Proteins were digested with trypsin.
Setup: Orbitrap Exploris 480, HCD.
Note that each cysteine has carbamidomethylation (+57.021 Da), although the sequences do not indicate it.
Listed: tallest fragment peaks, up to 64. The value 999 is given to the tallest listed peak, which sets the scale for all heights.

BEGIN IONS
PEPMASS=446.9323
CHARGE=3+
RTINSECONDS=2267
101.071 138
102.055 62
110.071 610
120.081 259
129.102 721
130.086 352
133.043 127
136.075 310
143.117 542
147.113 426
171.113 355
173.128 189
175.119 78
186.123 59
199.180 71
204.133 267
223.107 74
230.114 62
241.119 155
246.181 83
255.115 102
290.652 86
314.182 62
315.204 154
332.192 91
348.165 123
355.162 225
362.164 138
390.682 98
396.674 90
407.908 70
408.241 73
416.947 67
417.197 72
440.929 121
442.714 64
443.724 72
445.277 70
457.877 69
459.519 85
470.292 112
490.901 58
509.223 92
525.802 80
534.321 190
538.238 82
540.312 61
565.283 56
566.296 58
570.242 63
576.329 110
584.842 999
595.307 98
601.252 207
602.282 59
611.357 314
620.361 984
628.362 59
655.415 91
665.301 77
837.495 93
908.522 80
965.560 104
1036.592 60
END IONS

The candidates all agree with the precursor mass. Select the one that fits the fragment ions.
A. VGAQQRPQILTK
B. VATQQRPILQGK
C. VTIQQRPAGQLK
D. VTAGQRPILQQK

It's B: VATQQRPILQGK.

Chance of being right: 99%
Assignments: 584.84 (y10 2+); 620.36 (y11 2+); 129.10 (y1-H2O); 143.12 (a2); 147.11 (y1); 171.11 (b2); 130.09 (y1-NH3); 611.36 (y11-H2O 2+); 204.13 (y2); 534.32 (y9 2+); 101.07 (imm(Q)); 440.93 (precursor-H2O 3+); 470.29 (y8 2+); 576.33 (y10-NH3 2+); 332.19 (y3); 655.42 (y6); 525.80 (y9-NH3 2+); 445.28 (y4); 230.11 (TQ internal); 314.18 (y3-H2O); 186.12 (y2-H2O)